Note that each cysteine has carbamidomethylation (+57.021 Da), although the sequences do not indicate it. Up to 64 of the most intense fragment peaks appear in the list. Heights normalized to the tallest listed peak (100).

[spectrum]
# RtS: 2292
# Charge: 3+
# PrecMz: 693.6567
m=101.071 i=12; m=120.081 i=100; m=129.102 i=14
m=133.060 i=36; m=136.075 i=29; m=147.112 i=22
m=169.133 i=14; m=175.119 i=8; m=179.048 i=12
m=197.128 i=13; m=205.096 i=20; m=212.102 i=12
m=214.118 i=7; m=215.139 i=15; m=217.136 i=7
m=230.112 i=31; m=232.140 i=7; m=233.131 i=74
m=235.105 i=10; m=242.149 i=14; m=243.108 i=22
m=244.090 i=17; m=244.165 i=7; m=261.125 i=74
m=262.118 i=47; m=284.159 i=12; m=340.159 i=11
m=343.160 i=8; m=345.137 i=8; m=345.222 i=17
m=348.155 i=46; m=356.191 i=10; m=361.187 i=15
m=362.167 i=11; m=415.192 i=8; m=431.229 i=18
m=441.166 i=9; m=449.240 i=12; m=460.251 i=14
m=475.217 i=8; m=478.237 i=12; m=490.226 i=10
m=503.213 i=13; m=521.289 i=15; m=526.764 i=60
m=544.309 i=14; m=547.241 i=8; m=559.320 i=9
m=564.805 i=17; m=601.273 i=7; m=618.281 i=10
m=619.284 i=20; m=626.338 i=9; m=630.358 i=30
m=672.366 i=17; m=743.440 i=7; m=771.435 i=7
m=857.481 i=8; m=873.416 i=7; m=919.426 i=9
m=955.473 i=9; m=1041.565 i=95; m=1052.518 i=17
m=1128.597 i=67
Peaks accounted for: y1 147.112, y8 919.426, b2 242.149, b3 356.191, y1-H2O 129.102, imm(Q) 101.071, imm(F) 120.081
Peptide candidates:
1. LQNPNDPSFFNCDAALQK (uncertain, 60%)
Measured neutral mass: 2077.948 Da

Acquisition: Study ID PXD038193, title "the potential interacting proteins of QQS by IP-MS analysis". The biological material was derived from Arabidopsis thaliana. Sample conditions: material: anthers; time: flower stage 12-15; genotype: QQS overexpression (35S:QQS-Flag); extract: anti-FLAG immunoprecipitation. Proteins were digested with trypsin. Spectra were recorded on LTQ using HCD fragmentation.